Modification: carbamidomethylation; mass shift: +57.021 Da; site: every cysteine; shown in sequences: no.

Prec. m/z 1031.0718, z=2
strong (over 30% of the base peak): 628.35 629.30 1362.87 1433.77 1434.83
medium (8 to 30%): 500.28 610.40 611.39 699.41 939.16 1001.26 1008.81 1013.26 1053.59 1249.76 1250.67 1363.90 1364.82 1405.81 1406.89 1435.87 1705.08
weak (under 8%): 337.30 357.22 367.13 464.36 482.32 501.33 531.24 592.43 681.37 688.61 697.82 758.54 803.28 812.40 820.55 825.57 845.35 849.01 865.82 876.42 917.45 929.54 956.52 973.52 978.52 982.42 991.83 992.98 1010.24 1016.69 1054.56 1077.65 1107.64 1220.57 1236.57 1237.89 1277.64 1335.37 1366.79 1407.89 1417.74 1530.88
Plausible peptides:
* SLRPEIENNPVLAPPSLSK [0.90]
Elemental formula: C91H153N25O29
Backbone bonds with an ion: 7 of 18
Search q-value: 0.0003
Taxon: Canis lupus
Observed mass: 2060.129 Da
Order not fixed by the main ion series: S1-R3, P4-E7, P10-V11, P15-K19
Annotated peaks: y5 = 531.24, y6 +P = 628.35, y7 +A = 699.41, y8 +L = 812.40, y10 +PV = 1008.81, y16 = 1705.08, b3 +SLR = 357.22, b7 = 825.57, b9 +NN = 1053.59, b11 +PV = 1249.76, b12 +L = 1362.87, b13 +A = 1433.77, b14 +P = 1530.88, y6-H2O = 610.40, y6-NH3 = 611.39, y7-H2O = 681.37, a13 = 1405.81, y6+i = 629.30, b9+i = 1054.56, b12+i = 1363.90, b13+i = 1434.83

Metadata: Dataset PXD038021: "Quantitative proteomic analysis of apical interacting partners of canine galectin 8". Species of origin: Canis lupus familiaris. Sample details: treatment: GST-galectin 8 pull-down; extract: apical biotinylation and two-step affinity purification. Proteolysis was carried out with trypsin. Peptides were fragmented with CID and the spectra were recorded on LTQ Orbitrap Elite. Fragment m/z values are accurate only to about 0.5.